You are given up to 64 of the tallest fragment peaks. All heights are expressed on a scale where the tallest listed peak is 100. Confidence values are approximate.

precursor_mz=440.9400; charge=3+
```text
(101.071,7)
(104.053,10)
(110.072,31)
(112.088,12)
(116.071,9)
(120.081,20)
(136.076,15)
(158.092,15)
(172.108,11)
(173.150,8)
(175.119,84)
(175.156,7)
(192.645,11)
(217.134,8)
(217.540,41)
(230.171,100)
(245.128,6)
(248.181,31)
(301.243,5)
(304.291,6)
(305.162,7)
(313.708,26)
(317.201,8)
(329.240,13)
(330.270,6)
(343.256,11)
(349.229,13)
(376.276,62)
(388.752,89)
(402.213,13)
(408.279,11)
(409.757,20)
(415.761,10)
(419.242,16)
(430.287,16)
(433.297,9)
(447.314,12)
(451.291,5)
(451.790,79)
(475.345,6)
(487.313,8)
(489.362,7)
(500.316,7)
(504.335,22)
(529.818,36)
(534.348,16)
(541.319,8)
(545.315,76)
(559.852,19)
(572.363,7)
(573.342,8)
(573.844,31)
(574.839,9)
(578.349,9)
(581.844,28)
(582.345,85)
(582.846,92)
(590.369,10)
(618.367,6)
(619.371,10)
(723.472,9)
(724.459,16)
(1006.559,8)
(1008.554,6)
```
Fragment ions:
m/z 175.119: y1
m/z 419.242: y3
m/z 388.752: y4++
m/z 317.201: b1
m/z 430.287: b2
m/z 545.315: b3
m/z 451.790: b4++
m/z 500.316: b5++
m/z 573.844: b6++
m/z 158.092: y1-NH3
m/z 305.162: y2-NH3
m/z 402.213: y3-NH3
m/z 112.088: Imm-R-NH3
m/z 120.081: Imm-F
m/z 230.171: tag ion
Peptide call: (tmt)-SIDK(tmt)PFR (0.98)
Modified residues: a TMT 6/10/11-plex tag on the N-terminus and a TMT 6/10/11-plex tag on K4 | Formula: C55[13C]8H103N13[15N]2O15 | Theoretical neutral mass: 1319.7967 Da | Precursor mass error: +1.1 ppm | Intensity explained: 41% | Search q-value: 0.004 | Taxon: Rattus norvegicus | Measured neutral mass: 1319.798 Da | Order not shown by the fragments: none

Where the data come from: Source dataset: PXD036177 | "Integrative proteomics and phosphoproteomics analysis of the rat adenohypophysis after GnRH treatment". The analysed material came from Rattus norvegicus. Conditions of this sample: material: adenohypophysis; multiplexed conditions: negative control and GnRH (gonadorelin) treated. Digestion enzyme: trypsin. The spectra come from Q Exactive HF, and fragmentation was by HCD.